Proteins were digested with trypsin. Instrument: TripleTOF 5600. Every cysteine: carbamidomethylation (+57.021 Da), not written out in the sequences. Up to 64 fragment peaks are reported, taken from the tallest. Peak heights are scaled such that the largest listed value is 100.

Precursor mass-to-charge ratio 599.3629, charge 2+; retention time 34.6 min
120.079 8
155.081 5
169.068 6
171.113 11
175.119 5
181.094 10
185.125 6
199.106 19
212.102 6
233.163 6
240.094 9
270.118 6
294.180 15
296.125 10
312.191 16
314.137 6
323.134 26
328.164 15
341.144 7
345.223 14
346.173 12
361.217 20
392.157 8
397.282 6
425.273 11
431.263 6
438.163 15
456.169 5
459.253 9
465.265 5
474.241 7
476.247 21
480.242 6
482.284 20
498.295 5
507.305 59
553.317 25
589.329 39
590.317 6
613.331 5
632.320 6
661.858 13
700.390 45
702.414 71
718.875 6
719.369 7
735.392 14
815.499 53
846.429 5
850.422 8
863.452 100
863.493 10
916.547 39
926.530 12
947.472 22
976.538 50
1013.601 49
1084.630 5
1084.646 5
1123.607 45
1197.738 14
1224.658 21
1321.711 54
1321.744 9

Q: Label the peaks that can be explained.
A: 175.119 -> y1 +R, 361.217 -> y3 +VS, 476.247 -> y4 +D, 589.329 -> y5 +L, 702.414 -> y6 +L, 815.499 -> y7 +I, 916.547 -> y8 +T, 1013.601 -> y9 +P, 507.305 -> y9^2+, 1084.630 -> y10 +A, 185.125 -> b2 +IA, 498.295 -> y9-18^2+, 294.180 -> internal-PTI-18, 312.191 -> internal-PTI, 425.273 -> internal-PTIL

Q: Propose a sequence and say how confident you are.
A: IAPTILLDVSR (confidence 0.99)

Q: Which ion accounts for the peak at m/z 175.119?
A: The peak at m/z 175.119 comes from y1, that is, the last residue (R), charge 1+.

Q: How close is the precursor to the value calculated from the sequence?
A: Calculated m/z 599.3637 implies an error of -1.4 ppm.

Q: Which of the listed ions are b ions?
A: b2.

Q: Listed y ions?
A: y1, y3, y4, y5, y6, y7, y8, y9 and y10.